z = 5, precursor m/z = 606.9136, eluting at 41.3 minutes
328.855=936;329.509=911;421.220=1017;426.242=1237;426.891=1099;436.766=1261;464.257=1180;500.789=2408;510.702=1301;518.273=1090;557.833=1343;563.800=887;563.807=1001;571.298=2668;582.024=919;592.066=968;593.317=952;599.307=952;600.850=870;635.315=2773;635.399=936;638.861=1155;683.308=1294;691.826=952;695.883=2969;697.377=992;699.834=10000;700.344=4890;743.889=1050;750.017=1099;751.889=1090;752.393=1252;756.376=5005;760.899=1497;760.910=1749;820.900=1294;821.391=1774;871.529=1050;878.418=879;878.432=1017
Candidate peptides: {"AEERRLQEQEELENYIEHVLLHRP": "fairly confident"}
Formula: C131H208N40O43; Matched intensity: 52%; Bond coverage: 8 of 23; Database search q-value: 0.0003; Source protein: Neurosecretory protein VGF (Vgf, Q0VGU4)
Peak identities: 426.242 = y10^3, 464.257 = y11^3, 500.789 = y8^2, 571.298 = int. EERR, 635.315 = b10^2, 635.399 = y5, 638.861 = y10^2, 695.883 = y11^2, 699.834 = b11^2, 751.889 = y12-NH3^2, 752.393 = y12-NH3^2 isotope, 756.376 = b12^2, 820.900 = b13^2, 871.529 = y7

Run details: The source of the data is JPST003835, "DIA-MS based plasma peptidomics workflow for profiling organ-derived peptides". Derived from Mus musculus. The peptides were not produced by a protease digestion step. The measurements were made on timsTOF HT.